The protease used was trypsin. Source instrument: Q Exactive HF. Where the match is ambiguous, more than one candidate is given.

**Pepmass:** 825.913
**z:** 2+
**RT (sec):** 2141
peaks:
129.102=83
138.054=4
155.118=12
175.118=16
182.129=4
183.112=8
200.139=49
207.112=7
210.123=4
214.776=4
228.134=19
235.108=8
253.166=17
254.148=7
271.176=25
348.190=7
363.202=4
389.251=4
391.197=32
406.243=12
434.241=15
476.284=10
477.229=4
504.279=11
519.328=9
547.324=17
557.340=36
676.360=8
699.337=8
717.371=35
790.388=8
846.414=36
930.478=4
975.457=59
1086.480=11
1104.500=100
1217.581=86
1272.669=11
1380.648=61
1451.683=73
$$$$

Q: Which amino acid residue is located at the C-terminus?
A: R, that is, arginine.

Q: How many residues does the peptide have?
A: Length: 14 residues.

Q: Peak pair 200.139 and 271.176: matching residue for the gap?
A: Observed difference: 71.037. Matching residue: alanine (A). Residue mass: 71.037.

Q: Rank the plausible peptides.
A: AKAYLEEEC[+57.0215]PATLR [secure, 99%]

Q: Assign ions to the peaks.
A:
- y9, 1104.500
- y10, 1217.581
- y12, 1451.683
- y11, 1380.648
- y8, 975.457
- b2, 200.139
- y7, 846.414
- y5, 557.340
- y6, 717.371
- b3, 271.176
- b3-H2O, 253.166
- b5, 547.324
- y1, 175.118
- b4, 434.241
- a4, 406.243
- y9-H2O, 1086.480
- internal-KAYL, 476.284
- a5, 519.328
- b2-NH3, 183.112
- internal-AY, 235.108
- b6, 676.360
- y13++, 790.388
- internal-AY-CO, 207.112
- internal-AYL, 348.190
- b3-NH3, 254.148
- internal-KAY, 363.202
- y3, 389.251
- b2-H2O, 182.129

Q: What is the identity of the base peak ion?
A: At m/z 1104.500 the ion is y9, which denotes the last 9 residues (EEECPATLR), charge 1+.

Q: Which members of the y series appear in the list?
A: y1, y3, y5, y6, y7, y8, y9, y10, y11, y12 and y13.